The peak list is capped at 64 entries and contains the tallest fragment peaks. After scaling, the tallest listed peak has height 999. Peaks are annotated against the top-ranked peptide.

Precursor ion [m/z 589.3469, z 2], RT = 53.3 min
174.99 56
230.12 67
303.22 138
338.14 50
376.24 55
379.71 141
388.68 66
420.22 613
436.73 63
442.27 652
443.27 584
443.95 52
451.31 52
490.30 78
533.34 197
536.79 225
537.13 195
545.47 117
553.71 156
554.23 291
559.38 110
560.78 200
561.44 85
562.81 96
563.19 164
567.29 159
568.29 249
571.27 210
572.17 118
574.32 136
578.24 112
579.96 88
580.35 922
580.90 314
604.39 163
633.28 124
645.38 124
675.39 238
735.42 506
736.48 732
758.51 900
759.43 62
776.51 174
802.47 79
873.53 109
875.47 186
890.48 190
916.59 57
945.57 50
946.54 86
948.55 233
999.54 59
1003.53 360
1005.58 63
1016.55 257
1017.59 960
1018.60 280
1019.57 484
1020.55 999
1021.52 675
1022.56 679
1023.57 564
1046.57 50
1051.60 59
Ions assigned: 174.99 is y(1)+; 379.71 is y(7)++; 420.22 is b(1)+; 533.34 is b(2)+; 574.32 is y(5)+; 580.35 is p-H2O++; 604.39 is b(3)+; 645.38 is y(6)+; 675.39 is b(4)+; 758.51 is y(7)+; 776.51 is b(5)+; 873.53 is b(6)-NH3+; 890.48 is b(6)+; 1003.53 is b(7)+
Best hit: (+304.21)-DIAATNLR
Confidence: 0.99
Alternative assignments: -
Modifications: a TMTpro tag on the N-terminus | Elemental formula: C44[13C]7H89N13[15N]2O16 | Precursor mass error: +0.4 ppm | Explained intensity: 26% | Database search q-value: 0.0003 | From protein: Secreted protein (KY5_0992, A0A291Q2L7) | Protein positions: 223-230 | Organism: Streptomyces formicae

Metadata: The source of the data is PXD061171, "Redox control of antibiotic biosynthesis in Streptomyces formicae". Origin (species): Streptomyces formicae. Sample details: material: whole-cell biomass; medium: SFM agar; time: 5 days growth. Protein digestion was performed with trypsin. Instrument used: Orbitrap Eclipse. Fragmentation used: CID. The fragment scans are low resolution (about ±0.5 m/z).